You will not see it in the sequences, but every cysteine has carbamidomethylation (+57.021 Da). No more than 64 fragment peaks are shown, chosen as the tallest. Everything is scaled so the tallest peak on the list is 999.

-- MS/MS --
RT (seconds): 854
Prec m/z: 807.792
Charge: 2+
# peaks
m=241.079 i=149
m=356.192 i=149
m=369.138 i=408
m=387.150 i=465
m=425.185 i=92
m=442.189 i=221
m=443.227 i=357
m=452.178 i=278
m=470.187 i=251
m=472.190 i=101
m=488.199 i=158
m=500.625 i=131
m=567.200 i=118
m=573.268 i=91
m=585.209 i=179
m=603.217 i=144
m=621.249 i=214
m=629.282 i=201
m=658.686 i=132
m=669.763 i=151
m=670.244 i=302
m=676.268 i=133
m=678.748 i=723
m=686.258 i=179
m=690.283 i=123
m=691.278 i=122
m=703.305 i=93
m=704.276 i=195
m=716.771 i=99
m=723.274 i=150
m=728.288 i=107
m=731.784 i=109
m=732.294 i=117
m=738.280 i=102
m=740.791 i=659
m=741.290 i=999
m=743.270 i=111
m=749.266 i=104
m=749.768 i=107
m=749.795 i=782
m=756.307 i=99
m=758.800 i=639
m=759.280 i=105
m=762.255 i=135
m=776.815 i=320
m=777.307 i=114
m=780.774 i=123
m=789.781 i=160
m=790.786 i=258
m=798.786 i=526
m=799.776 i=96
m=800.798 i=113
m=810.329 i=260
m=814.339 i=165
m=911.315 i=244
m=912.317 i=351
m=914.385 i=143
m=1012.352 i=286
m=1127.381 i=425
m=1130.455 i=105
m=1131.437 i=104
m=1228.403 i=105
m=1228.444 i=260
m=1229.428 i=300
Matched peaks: 356.19 = y3 +VTH | 443.23 = y4 +S | 629.28 = y6 +GE | 911.32 = y8 +S[Phospho]D | 1012.35 = y9 +T | 1127.38 = y10 +D | 1228.44 = y11 +T | 678.75 = y12++ +Q | 743.27 = y13++ +E | 387.15 = b3 +EEQ | 488.20 = b4 +T | 603.22 = b5 +D | 704.28 = b6 +T | 914.39 = y9-H3PO4 | 1130.46 = y11-H3PO4 | 670.24 = y12-NH3++ | 241.08 = b2-H2O | 369.14 = b3-H2O | 470.19 = b4-H2O | 585.21 = b5-H2O | 686.26 = b6-H2O | 758.80 = p-H3PO4++ | 798.79 = p-H2O++
Proposed peptide: EEQTDTS[Phospho]DGESVTH (99%)
Elemental formula: C59H92N17O34P | Theoretical neutral mass: 1613.5730 Da | Bond coverage: 9 of 13 | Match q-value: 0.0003 | Peptide ends: one end was not made by the enzyme | Order not shown by the fragments: S7-D8, G9-E10, V12-H14

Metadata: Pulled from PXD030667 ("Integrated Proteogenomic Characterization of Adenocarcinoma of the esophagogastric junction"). The sample originates from Homo sapiens. Protease for the digest: trypsin. Acquisition was done on autoflex.